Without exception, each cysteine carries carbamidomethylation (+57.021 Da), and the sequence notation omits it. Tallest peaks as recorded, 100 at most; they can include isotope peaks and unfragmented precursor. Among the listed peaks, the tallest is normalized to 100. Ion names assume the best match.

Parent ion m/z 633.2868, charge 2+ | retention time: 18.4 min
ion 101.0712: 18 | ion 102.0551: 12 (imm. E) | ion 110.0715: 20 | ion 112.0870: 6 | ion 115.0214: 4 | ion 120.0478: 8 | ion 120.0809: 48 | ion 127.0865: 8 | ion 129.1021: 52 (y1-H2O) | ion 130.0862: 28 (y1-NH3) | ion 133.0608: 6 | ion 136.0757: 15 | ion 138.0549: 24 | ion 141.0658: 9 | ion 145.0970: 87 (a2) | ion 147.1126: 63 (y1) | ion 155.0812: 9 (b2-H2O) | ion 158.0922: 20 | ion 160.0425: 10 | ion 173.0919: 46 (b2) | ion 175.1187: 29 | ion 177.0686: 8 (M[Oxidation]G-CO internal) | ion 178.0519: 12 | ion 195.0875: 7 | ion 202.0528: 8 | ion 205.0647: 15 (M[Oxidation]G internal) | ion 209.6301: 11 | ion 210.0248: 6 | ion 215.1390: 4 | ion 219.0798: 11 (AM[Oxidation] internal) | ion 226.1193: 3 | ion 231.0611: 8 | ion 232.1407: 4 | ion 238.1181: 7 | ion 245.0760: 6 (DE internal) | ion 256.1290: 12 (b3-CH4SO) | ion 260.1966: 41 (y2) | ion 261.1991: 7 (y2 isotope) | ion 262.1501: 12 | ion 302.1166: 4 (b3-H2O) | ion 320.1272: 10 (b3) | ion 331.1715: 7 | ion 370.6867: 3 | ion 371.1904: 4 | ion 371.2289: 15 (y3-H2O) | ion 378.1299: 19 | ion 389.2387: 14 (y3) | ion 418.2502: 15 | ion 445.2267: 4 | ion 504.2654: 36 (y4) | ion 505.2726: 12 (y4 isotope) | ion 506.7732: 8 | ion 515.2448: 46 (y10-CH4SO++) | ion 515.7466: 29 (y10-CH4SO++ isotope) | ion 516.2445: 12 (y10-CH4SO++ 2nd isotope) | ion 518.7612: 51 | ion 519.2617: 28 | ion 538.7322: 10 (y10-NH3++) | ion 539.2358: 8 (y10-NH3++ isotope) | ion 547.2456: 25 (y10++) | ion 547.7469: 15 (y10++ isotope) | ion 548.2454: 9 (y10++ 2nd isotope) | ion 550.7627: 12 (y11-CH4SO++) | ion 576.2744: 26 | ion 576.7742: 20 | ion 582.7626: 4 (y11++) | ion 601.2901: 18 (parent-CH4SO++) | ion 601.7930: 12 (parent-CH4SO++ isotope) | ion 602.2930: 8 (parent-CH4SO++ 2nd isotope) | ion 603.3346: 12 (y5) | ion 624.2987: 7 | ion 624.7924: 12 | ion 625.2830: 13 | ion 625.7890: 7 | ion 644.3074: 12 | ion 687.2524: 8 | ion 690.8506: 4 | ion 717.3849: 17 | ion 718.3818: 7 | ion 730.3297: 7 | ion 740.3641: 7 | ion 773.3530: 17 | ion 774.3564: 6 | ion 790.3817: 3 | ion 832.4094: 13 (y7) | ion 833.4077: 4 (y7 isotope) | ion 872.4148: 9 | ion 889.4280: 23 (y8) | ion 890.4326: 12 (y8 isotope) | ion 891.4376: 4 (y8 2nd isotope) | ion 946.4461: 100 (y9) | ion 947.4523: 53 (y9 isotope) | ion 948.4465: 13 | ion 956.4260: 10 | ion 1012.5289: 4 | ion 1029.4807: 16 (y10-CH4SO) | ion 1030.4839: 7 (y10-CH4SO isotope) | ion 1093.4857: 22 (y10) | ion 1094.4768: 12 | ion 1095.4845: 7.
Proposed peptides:
1. TAM[Oxidation]GGDNVDEIK - 0.99
Formula: C50H84N14O22S; Theoretical neutral mass: 1264.5605 Da; Mass error: -1.2 ppm; Matched intensity: 59%; Bonds covered: 10 of 11; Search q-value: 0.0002; Precursor neutral mass: 1264.559 Da; Order not fixed by the main ion series: D6-N7

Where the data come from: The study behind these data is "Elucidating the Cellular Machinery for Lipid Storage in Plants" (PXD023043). Sample origin: Nicotiana benthamiana. Leaf lysate GFP-Trap affinity capture, SDS elution, stacking-gel concentration, reduction/alkylation, in-gel trypsin digestion; nanoLC (EASY-nLC 1000, PepMap C18) MS/MS on Q Exactive. Experimental condition: material: leaf GFP affinity capture eluate; extract: GFP-Trap pull-down, in-gel trypsin digest. Protein cleavage by trypsin. Recorded on Q Exactive.